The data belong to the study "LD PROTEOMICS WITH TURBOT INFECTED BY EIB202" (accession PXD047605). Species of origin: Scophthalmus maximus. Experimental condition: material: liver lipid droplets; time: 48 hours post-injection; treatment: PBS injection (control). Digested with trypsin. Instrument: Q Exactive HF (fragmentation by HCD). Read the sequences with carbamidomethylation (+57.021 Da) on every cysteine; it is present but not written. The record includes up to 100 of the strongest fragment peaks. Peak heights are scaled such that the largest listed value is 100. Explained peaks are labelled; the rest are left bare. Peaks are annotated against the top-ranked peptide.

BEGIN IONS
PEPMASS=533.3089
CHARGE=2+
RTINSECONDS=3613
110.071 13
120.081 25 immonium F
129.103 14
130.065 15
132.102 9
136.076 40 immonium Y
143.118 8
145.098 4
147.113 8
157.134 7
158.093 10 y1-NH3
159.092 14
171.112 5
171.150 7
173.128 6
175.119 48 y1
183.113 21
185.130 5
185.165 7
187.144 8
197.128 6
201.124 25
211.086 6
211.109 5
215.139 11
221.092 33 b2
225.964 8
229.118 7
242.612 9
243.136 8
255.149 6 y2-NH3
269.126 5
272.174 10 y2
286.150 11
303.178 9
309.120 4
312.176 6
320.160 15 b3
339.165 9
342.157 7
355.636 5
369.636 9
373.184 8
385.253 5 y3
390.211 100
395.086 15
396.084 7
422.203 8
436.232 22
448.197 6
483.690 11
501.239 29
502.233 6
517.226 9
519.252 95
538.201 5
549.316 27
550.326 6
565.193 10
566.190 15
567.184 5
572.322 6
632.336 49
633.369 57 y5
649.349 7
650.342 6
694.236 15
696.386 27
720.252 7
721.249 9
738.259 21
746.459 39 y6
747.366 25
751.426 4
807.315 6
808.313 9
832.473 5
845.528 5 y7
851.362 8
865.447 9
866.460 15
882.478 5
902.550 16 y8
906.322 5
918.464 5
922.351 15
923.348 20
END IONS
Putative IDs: {"YGVLTFLPR": 0.99}
Mods: none; Elemental formula: C52H80N12O12; Explained intensity: 24%; Backbone bonds with an ion: 7 of 8; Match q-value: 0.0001; Measured neutral mass: 1064.603 Da; Order not shown by the fragments: T5-F6